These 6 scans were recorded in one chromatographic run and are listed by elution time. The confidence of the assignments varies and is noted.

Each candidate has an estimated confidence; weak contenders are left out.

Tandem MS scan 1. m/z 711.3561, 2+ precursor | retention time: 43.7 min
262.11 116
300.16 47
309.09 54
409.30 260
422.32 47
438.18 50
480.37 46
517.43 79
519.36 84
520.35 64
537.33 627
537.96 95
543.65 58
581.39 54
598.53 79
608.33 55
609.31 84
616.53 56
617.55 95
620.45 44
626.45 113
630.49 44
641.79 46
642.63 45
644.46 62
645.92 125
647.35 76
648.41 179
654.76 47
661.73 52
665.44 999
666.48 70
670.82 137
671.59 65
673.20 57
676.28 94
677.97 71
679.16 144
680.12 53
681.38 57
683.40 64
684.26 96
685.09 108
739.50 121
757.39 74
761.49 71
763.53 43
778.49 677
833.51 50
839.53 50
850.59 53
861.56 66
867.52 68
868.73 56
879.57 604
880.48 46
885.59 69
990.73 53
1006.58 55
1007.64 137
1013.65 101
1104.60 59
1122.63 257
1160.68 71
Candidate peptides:
- LGES(+27.99)QTLQQFSR: very likely
Theoretical neutral mass: 1420.6947 Da | Residues the ladder does not order: L1-E3, S11-R12
Matched peaks:
y2	262.11
b3	300.16
y3	409.30
y4-H2O	519.36
y4	537.33
y10-H2O(2+)	617.55
y10(2+) or b6-H2O	626.45
b6	644.46
y11-H2O(2+)	645.92
y5-H2O	647.35
y5-NH3	648.41
y5	665.44
y5+i	666.48
b7-H2O	739.50
b7	757.39
y6-NH3	761.49
y6	778.49
y7-H2O	861.56
b8-H2O	867.52
y7	879.57
y7+i	880.48
b8	885.59
y8	1007.64
b9	1013.65
y9-H2O	1104.60
y9	1122.63
b10	1160.68

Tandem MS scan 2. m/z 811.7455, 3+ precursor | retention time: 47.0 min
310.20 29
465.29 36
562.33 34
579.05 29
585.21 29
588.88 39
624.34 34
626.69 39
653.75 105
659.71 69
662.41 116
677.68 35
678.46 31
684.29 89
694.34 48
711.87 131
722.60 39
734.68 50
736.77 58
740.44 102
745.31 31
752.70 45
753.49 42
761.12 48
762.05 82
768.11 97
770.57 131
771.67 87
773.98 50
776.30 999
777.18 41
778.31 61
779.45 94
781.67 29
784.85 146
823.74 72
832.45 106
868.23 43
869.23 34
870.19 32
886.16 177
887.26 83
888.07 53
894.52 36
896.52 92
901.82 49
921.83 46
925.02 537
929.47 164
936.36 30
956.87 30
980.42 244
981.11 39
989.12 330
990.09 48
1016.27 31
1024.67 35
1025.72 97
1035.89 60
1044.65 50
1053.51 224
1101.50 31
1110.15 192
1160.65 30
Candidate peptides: not identified

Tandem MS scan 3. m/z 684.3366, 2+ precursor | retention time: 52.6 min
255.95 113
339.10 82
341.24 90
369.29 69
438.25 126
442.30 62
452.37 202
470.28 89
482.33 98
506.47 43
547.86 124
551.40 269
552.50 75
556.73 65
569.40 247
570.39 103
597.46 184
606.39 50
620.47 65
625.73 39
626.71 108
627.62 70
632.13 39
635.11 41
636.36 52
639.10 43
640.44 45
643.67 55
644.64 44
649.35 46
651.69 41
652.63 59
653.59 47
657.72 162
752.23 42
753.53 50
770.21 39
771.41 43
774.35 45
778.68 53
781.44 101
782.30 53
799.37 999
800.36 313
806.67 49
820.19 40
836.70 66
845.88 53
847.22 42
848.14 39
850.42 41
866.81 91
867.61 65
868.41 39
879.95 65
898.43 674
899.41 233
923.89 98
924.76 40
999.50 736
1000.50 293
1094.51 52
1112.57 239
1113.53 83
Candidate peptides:
- VGVLTVSDS(+27.99)C(+57.02)FR: very likely
Theoretical neutral mass: 1366.6551 Da | Residues the ladder does not order: V1-G2, S7-D8, C10-R12
Matched peaks:
a4	341.24
b4	369.29
a5	442.30
b5-H2O	452.37
b5	470.28
y3	482.33
y9-H2O(2+)	547.86
b6-H2O	551.40
b6-H2O+i	552.50
b6	569.40
b6+i	570.39
y10-H2O(2+) or y4	597.46
y10(2+)	606.39
b8-H2O	753.53
b8	771.41
y6-H2O	781.44
y6	799.37
y6+i	800.36
y7	898.43
y7+i	899.41
y8	999.50
y8+i	1000.50
y9-H2O	1094.51
y9	1112.57
y9+i	1113.53

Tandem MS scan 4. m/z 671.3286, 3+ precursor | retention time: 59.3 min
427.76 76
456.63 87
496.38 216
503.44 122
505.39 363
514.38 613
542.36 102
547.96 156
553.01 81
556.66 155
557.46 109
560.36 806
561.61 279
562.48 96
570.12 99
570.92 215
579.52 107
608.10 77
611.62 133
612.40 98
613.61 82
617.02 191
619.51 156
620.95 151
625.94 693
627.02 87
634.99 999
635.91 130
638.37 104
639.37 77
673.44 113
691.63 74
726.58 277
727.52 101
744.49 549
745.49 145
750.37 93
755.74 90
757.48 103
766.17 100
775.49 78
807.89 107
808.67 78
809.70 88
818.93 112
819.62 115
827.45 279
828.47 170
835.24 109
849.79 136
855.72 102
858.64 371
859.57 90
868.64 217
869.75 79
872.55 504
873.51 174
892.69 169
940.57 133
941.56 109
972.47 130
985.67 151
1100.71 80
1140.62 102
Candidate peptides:
- (+27.99)-MHTTFEHDIQALGTQVR: likely
- MHT(+27.99)TFEHDIQALGTQVR: long shot
The peaks do not settle the modification site.
Matched peaks for the first candidate:
y8-H2O(2+)	427.76
y12(3+) or b7(2+)	456.63
y4	503.44
y13(3+) or b8-H2O(2+)	505.39
b8(2+)	514.38
y5	560.36
b9(2+)	570.92
y11(2+)	619.51
b10-H2O(2+)	625.94
b10(2+)	634.99
y6	673.44
y7	744.49
y7+i	745.49
y13(2+) or b6-H2O	757.48
b6	775.49
y14(2+)	807.89
y15(2+)	858.64
y8	872.55
y8+i	873.51
y9	985.67
y10	1100.71
b9	1140.62

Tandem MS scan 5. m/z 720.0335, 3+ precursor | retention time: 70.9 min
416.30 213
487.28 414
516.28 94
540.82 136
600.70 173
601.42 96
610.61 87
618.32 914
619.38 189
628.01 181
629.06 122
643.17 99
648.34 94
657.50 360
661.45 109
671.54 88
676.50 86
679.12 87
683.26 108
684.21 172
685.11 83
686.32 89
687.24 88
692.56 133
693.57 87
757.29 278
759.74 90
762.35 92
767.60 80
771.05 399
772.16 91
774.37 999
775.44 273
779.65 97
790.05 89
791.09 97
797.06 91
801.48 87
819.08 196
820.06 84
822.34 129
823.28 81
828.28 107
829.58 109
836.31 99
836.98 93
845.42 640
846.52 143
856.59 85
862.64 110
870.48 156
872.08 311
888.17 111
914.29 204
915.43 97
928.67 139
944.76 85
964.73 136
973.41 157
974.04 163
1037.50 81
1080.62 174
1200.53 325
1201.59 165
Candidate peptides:
- VIES(+27.99)TQDLGNDLAGVMALQR: toss-up
- VIEST(+27.99)QDLGNDLAGVMALQR: long shot
- (+27.99)-VIESTQDLGNDLAGVMALQR: long shot
The peaks do not settle the modification site.
Matched peaks for the first candidate:
y3	416.30
y4	487.28
b11(2+)	600.70
y5	618.32
y5+i	619.38
b12(2+)	657.50
b6	686.32
b15(2+)	771.05
y7	774.37
y7+i	775.44
b16(2+)	836.31
y8	845.42
y8+i	846.52
b17(2+)	872.08
b18(2+)	928.67
y18(2+)	973.41
b11	1200.53
b11+i	1201.59

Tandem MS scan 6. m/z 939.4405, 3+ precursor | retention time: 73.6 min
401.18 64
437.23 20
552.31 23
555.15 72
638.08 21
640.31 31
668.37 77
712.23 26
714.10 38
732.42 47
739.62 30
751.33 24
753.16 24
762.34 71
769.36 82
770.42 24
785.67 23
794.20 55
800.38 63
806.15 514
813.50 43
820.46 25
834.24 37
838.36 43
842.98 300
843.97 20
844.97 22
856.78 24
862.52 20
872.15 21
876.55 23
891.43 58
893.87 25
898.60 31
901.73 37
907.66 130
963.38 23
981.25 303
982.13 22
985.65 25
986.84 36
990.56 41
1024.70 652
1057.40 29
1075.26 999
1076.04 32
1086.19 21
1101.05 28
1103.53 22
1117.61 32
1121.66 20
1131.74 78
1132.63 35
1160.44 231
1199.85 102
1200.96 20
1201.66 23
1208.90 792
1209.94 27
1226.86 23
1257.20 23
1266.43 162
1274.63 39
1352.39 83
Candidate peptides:
- (+27.99)-IC(+57.02)DPGLTAFEPEALGNLVEGMDFHR: long shot
- IC(+57.02)DPGLT(+27.99)AFEPEALGNLVEGMDFHR: long shot
The peaks do not settle the modification site.
Matched peaks for the first candidate:
y6	762.34
y15(2+)	842.98
y7	891.43
y16(2+)	907.66
y17(2+)	981.25
y8	990.56
y9	1103.53
y11	1274.63

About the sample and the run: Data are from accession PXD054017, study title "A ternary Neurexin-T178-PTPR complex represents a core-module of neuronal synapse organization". Species listed for the study: Mus musculus and Rattus norvegicus. Cleavage enzyme: trypsin. Dissociation method: CID. MS2 resolution: low (0.5 m/z tolerance).